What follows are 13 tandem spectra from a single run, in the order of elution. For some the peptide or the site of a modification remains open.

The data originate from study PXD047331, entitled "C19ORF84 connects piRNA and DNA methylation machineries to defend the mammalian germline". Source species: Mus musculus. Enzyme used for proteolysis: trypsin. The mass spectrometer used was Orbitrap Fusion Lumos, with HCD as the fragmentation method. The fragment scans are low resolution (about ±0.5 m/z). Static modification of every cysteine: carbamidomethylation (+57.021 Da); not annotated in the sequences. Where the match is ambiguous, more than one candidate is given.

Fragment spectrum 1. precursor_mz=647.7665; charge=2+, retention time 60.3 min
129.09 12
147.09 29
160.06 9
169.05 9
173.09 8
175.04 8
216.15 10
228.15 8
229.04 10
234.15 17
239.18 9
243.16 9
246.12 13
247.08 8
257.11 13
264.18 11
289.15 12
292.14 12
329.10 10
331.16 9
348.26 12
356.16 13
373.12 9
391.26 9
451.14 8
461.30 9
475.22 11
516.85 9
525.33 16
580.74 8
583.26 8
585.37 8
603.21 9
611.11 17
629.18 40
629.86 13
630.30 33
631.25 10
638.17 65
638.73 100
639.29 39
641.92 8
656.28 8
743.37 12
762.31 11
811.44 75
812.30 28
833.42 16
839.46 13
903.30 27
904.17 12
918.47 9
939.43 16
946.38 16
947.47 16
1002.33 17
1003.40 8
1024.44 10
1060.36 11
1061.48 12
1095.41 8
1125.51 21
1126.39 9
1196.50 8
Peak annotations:
147.09,y_1 +K
656.28,y_5
743.37,y_6 +S
903.30,y_7 +C
1002.33,y_8 +V
583.26,y_9^2+ +Y
292.14,b_2 +QY
391.26,b_3 +V
129.09,y_1-H2O
289.15,y_2-H2O
475.22,y_4-H2O
373.12,b_3-H2O
264.18,a_2
904.17,y_7 iso1
1003.40,y_8 iso1
Suggested sequence: QYVCSYEGCK picked at isotope +1 (confidence 99%)
Molecular formula: C54H80N14O19S2 | Explained intensity: 19% | Measured neutral mass: 1293.518 Da (M+1 peak)

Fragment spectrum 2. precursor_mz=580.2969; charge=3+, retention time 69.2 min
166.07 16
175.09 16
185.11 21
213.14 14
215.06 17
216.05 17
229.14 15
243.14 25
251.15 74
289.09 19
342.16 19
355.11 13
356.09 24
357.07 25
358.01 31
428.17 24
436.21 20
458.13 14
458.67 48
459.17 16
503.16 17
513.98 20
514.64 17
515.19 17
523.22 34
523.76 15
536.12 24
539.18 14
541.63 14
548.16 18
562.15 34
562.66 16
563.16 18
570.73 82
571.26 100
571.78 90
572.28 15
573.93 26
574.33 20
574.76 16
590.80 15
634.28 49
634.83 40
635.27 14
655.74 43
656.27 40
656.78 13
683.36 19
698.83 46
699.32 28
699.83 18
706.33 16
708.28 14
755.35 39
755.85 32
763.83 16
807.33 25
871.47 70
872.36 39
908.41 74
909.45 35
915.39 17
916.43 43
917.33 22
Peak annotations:
683.36,y_6
514.64,y_9^2+ +TDE
571.78,y_11^2+ +GG
655.74,y_13^2+ +PA
706.33,y_14^2+ +T
763.83,y_16^2+ +GG
213.14,b_2 +DP
428.17,b_5 +GGT
185.11,a_2
574.33,prec-H2O^3+
Suggested sequence: DPGGTPAGGTDEPPKLTK picked at isotope +1 (confidence 70%)
Measured neutral mass: 1737.869 Da (M+1 peak)

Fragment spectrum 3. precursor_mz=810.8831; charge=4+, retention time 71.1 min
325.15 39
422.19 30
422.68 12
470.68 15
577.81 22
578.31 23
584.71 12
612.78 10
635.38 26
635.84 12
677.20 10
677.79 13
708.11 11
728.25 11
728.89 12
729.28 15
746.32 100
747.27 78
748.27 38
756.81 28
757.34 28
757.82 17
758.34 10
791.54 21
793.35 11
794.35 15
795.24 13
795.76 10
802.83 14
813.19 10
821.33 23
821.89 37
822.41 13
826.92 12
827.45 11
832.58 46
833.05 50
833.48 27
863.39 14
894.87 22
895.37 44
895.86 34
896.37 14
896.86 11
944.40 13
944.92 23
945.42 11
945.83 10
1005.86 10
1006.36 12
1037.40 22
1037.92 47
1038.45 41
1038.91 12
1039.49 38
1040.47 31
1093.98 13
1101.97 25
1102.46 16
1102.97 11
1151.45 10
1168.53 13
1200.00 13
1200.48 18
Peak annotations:
577.81,y_11^2+
635.38,y_12^2+ +N[Deamidated]
756.81,y_15^2+ +GAD
821.33,y_16^2+ +E
895.37,y_17^2+ +M[Oxidation]
944.92,y_18^2+ +V
1037.92,y_20^2+ +GE
1101.97,y_21^2+ +Q
1151.45,y_22^2+ +V
832.58,y_24^3+ +PP
746.32,b_6
422.19,b_7^2+ +P
612.78,b_11^2+
1200.48,b_23^2+
728.25,b_6-H2O or y_14^2+
Suggested sequence: RPQYSNPPVQGEVM[Oxidation]EGADN[Deamidated]QGAGEQGRPVR (confidence 70%); RPQYSNPPVQGEVM[Oxidation]EGADNQ[Deamidated]GAGEQGRPVR (confidence 20%)
The peaks do not settle the modification site.
Measured neutral mass: 3239.503 Da

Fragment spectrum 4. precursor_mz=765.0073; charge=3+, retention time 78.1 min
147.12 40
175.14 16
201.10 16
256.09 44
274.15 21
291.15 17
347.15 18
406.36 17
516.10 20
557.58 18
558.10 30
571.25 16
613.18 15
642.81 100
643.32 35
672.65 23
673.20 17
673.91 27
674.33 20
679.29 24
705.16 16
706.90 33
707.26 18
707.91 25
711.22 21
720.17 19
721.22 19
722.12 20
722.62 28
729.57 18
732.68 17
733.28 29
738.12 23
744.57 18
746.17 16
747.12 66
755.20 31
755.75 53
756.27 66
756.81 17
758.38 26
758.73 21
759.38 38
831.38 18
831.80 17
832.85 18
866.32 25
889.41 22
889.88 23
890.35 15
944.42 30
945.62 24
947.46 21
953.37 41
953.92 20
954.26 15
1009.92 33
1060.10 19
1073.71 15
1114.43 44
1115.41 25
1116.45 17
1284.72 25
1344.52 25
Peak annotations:
406.36,y_4
1114.43,y_10
558.10,y_10^2+
1344.52,y_12 +TE
672.65,y_12^2+
722.62,y_13^2+ +V
831.80,y_15^2+ +AM[Oxidation]
953.37,y_17^2+ +QD
1009.92,y_18^2+ +L
274.15,b_3 +SSV
947.46,b_9
256.09,b_3-H2O
147.12,a_2
175.14,y_1 or b_2
758.38,prec-H2O^3+
1115.41,y_10 iso1
Suggested sequence: SSVLQDAM[Oxidation]VTEPDACQHSSGR picked at isotope +2 (confidence 80%)
Measured neutral mass: 2292.000 Da (M+2 peak)

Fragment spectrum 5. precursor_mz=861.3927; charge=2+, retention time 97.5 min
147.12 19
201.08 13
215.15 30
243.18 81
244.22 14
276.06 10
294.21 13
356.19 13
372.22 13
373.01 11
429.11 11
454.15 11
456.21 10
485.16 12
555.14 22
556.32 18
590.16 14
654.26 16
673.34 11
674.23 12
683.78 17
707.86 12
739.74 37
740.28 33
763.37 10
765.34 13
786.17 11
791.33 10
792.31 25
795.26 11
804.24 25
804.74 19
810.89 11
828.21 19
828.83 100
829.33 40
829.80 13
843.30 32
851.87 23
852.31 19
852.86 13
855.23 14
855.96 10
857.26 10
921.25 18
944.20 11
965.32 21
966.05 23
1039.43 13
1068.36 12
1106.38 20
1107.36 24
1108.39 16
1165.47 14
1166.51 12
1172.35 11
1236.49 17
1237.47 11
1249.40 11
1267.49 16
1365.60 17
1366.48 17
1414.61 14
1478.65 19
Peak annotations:
147.12,y_1 +K
294.21,y_2 +M[Oxidation]
454.15,y_3 +C
555.14,y_4 +T
654.26,y_5 +V
791.33,y_6 +H
1106.38,y_8 +WE
739.74,y_11^2+ +LEE
243.18,b_2 +IE
356.19,b_3 +L
485.16,b_4 +E
1165.47,b_9
276.06,y_2-H2O
215.15,a_2
1166.51,b_9 iso1
Suggested sequence: IELEEWEHVTCM[Oxidation]K picked at isotope +2 (confidence 99%)
Molecular formula: C74H114N18O25S2 | Explained intensity: 27% | Measured neutral mass: 1720.771 Da (M+2 peak)

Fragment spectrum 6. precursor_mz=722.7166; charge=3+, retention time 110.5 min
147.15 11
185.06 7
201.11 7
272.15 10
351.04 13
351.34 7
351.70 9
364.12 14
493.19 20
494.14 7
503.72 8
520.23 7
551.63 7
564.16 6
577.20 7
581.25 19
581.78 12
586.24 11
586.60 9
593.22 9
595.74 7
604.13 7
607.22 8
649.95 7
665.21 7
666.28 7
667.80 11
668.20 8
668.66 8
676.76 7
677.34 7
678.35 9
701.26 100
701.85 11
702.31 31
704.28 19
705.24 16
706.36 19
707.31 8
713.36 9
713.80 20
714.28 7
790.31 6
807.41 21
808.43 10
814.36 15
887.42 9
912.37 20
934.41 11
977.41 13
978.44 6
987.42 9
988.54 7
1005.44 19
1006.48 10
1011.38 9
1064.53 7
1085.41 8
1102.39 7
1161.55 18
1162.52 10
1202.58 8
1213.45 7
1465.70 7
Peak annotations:
272.15,y_2 +PR
604.13,y_6
701.26,y_7 +P
351.34,y_7^2+
814.36,y_8 +L
977.41,y_9 +Y
1064.53,y_10 +S
1161.55,y_11 +P
581.25,y_11^2+
912.37,y_17^2+
593.22,b_6
706.36,b_7 +I
807.41,b_8 +T
1005.44,b_10 +PT
503.72,b_10^2+
551.63,b_11^2+ +P
595.74,b_12^2+ +S
677.34,b_13^2+ +Y
1465.70,b_14 +L
887.42,b_9-NH3
667.80,b_13-H2O^2+
678.35,a_7
586.24,y_6-H2O or b_12-H2O^2+
987.42,b_20-H2O^2+ or b_10-H2O
707.31,b_7 iso1
808.43,b_8 iso1
978.44,y_9 iso1
1006.48,b_10 iso1
1162.52,y_11 iso1
Suggested sequence: PTGSHLITPTPSYLPFGAGPR (confidence 99%)
Molecular formula: C100H152N26O28 | Explained intensity: 54% | Measured neutral mass: 2165.128 Da | Peptide ends: one end was not made by the enzyme

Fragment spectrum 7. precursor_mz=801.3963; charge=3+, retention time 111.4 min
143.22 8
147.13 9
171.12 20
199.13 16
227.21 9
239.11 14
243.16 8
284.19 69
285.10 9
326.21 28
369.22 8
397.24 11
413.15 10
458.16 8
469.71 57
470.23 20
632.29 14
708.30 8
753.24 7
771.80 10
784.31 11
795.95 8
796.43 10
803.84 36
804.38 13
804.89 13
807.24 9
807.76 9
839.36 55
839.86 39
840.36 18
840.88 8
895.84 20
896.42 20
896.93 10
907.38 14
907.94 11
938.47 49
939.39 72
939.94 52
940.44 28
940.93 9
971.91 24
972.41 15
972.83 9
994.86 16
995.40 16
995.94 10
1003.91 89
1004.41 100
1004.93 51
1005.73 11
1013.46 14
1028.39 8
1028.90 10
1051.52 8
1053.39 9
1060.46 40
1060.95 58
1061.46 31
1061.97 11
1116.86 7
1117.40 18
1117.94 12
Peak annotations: -
Suggested sequence: none found
Measured neutral mass: 2401.167 Da

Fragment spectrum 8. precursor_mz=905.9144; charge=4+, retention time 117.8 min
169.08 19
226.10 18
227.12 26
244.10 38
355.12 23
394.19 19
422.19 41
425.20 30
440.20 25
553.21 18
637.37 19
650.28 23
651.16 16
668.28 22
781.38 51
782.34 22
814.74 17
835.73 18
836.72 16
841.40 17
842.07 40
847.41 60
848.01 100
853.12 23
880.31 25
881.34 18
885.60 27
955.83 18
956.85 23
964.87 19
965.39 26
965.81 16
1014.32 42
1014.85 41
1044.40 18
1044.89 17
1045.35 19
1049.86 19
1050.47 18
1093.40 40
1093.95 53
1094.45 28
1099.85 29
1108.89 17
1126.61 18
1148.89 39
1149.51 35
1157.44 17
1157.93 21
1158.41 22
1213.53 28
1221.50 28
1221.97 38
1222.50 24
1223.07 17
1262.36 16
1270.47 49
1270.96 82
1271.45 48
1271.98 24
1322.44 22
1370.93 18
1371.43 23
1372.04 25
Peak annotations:
1044.40,y_8
964.87,y_16^2+
1014.32,y_17^2+ +V
1049.86,y_18^2+ +A
1093.95,y_19^2+ +S
1157.93,y_20^2+ +Q
1221.97,y_21^2+ +E
1270.96,y_22^2+ +P
885.60,y_23^3+ +N
244.10,b_2 +EN
440.20,b_4 +PV
553.21,b_5 +L
668.28,b_6 +D
781.38,b_7 +I
637.37,y_5-NH3
226.10,b_2-H2O
227.12,b_2-NH3
422.19,b_4-H2O
650.28,b_6-H2O
847.41,b_16^2+ or y_22^3+
880.31,b_8 or y_7-NH3
1126.61,y_30^3+ or b_31-H3PO4^3+
1370.93,b_26-H3PO4^2+ or y_24^2+
782.34,b_7 iso1
Suggested sequence: ENPVLDIVSNPEQSAVEQGDS[Phospho]NSSFNEHLKEK (confidence 75%); ENPVLDIVSNPEQSAVEQGDSNSS[Phospho]FNEHLKEK (confidence 10%); ENPVLDIVSNPEQSAVEQGDSNS[Phospho]SFNEHLKEK (confidence 5%)
The peaks do not settle the modification site.
Measured neutral mass: 3619.628 Da

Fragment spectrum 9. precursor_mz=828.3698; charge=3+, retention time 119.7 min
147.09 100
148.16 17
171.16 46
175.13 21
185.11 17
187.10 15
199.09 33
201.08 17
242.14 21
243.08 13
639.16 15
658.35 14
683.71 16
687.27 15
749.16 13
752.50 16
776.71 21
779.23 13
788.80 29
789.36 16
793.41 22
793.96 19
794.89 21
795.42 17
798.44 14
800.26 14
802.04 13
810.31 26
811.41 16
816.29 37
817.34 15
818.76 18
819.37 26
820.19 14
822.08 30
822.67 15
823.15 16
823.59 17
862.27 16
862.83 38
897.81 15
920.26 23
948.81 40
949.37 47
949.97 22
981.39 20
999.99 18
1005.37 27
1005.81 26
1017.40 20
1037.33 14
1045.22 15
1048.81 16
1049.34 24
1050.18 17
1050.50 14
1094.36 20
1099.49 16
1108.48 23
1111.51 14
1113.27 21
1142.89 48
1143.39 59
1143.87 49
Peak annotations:
175.13,y_1 +R
683.71,y_10^2+
776.71,y_11^2+ +W
862.83,y_13^2+ +GD
949.37,y_15^2+ +GN[Deamidated]
1005.37,y_16^2+ +L
1049.34,y_17^2+ +S
1143.39,y_19^2+ +ST
199.09,b_2 +VV
816.29,b_9
798.44,b_9-H2O
171.16,a_2
920.26,y_14^2+ or y_7-H2O
1099.49,y_18^2+ or b_11-H2O
817.34,b_9 iso1
Suggested sequence: VVSTSLGN[Deamidated]GDWHQYDDIICM[Oxidation]R (confidence 98%)
Molecular formula: C105H159N29O37S2 | Explained intensity: 30% | Measured neutral mass: 2482.088 Da

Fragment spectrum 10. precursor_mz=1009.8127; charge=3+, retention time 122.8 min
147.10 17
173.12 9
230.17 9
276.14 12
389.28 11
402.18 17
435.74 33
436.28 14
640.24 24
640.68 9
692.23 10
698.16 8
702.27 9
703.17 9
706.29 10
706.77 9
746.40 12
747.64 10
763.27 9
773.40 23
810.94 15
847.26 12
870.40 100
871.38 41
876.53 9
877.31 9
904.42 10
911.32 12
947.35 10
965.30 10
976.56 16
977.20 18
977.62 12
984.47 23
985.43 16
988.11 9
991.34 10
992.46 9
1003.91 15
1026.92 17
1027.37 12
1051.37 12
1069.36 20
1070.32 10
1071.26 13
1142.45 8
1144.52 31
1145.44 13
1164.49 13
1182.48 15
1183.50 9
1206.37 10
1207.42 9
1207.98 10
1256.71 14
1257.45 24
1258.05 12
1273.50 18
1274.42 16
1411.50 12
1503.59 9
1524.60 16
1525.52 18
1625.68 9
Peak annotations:
276.14,y_2 +TR
389.28,y_3 +I
773.40,y_7
870.40,y_8 +P
435.74,y_8^2+
984.47,y_9 +N
1144.52,y_10 +C
1273.50,y_11 +E
1069.36,b_9
1182.48,b_10 +L
1411.50,b_12 +ND
706.29,b_12^2+
1524.60,b_13 +I
763.27,b_13^2+
1625.68,b_14 +T
1026.92,y_18-H2O^2+
703.17,b_6-NH3
1051.37,b_9-H2O
1164.49,b_10-H2O
871.38,y_8 iso1
985.43,y_9 iso1
1070.32,b_9 iso1
1145.44,y_10 iso1
1183.50,b_10 iso1
1274.42,y_11 iso1
1525.52,b_13 iso1
Suggested sequence: EEM[Oxidation]QDAHVILNDITQECNPPSSLITR picked at isotope +1 (confidence 90%)
Molecular formula: C125H204N36O47S2 | Explained intensity: 53% | Measured neutral mass: 3026.416 Da (M+1 peak)

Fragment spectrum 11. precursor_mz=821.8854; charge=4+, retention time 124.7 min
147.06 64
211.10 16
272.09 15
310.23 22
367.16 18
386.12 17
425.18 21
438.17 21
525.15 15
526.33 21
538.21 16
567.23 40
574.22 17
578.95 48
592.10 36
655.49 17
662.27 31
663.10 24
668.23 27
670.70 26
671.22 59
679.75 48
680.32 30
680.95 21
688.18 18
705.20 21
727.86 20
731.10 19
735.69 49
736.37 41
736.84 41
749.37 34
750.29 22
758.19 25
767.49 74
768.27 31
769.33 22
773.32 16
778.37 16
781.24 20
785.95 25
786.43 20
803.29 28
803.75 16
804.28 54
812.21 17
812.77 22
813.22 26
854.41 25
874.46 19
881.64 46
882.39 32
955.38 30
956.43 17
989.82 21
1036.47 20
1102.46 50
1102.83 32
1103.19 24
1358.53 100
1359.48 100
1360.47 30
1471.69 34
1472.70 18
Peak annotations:
147.06,y_1 +K
526.33,y_4 +EHL
874.46,y_7 +SFN
538.21,y_9^2+ +NS
881.64,y_16^2+
989.82,y_18^2+ +Q[Deamidated]S
1102.46,y_20^2+ +PE
735.69,y_20^3+
668.23,b_6
781.24,b_7 +I
Suggested sequence: ENPVLDIVSNPEQ[Deamidated]SAVEQGDSNSSFNEHLK (confidence 15%); ENPVLDIVSNPEQSAVEQ[Deamidated]GDSNSSFNEHLK (confidence 10%); ENPVLDIVSNPEQSAVEQGDSN[Deamidated]SSFNEHLK (confidence 10%); ENPVLDIVSN[Deamidated]PEQSAVEQGDSNSSFNEHLK (confidence 5%)
The peaks do not settle the modification site.
Measured neutral mass: 3283.512 Da

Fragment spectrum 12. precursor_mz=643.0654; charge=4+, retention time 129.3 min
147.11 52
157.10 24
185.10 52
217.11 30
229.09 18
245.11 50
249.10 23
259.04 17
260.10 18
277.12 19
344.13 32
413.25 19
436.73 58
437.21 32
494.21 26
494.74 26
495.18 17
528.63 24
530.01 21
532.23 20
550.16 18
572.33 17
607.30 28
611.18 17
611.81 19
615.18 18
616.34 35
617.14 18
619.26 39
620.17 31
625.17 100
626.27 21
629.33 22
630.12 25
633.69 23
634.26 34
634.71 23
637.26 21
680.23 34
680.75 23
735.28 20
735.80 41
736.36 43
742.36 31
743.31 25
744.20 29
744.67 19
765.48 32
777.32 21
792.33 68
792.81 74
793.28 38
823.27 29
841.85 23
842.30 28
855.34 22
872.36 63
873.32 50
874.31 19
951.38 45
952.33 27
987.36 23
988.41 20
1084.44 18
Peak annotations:
147.11,y_1 +K
629.33,y_5
742.36,y_6 +I
855.34,y_7 +L
1084.44,y_9 +ND
616.34,y_10^2+ +F
680.23,y_12^2+ +GA
744.67,y_13^2+ +Q
765.48,y_20^3+
277.12,b_2 +EF
634.26,b_11^2+
611.18,y_5-H2O
259.04,b_2-H2O
951.38,b_8-H2O
249.10,a_2
952.33,b_8-H2O iso1
Suggested sequence: EFAN[Deamidated]HLQQLQGAFNDLIEEHSK (confidence 60%); EFANHLQ[Deamidated]QLQGAFNDLIEEHSK (confidence 25%)
The peaks do not settle the modification site.
Measured neutral mass: 2568.232 Da

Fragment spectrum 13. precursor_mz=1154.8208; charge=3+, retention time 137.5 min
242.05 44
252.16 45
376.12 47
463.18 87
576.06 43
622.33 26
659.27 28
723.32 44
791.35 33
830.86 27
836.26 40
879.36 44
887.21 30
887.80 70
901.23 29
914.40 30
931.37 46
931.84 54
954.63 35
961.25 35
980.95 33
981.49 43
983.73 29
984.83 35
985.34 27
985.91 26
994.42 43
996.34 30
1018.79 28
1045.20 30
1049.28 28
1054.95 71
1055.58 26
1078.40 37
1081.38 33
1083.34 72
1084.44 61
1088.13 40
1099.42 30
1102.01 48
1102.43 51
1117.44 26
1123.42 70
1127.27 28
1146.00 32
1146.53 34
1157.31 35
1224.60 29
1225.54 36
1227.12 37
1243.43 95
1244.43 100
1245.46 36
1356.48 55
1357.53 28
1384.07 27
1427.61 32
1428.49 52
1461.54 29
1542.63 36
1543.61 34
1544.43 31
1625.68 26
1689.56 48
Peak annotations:
376.12,y_3 +SNR
463.18,y_4 +S
576.06,y_5 +L
723.32,y_6 +M[Oxidation]
836.26,y_7 +L
996.34,y_8 +C
1083.34,y_9 +S
1243.43,y_10 +C
622.33,y_10^2+
1356.48,y_11 +L
1427.61,y_12 +A
1542.63,y_13 +D
1689.56,y_14 +F
1428.49,y_23^2+
252.16,b_2 +HN
994.42,b_9
1123.42,b_10 +E
830.86,b_14^2+
887.80,b_15^2+ +L
961.25,b_16^2+ +F
1018.79,b_17^2+ +D
1084.44,y_9 iso1
1357.53,y_11 iso1
1543.61,y_13 iso1
Suggested sequence: HNPSTAEEQEM[Dioxidation]MENLFDALCSCLM[Oxidation]LSSNR (confidence 45%); HNPSTAEEQEMM[Dioxidation]ENLFDALCSCLM[Oxidation]LSSNR (confidence 40%)
The peaks do not settle the modification site.
Measured neutral mass: 3461.441 Da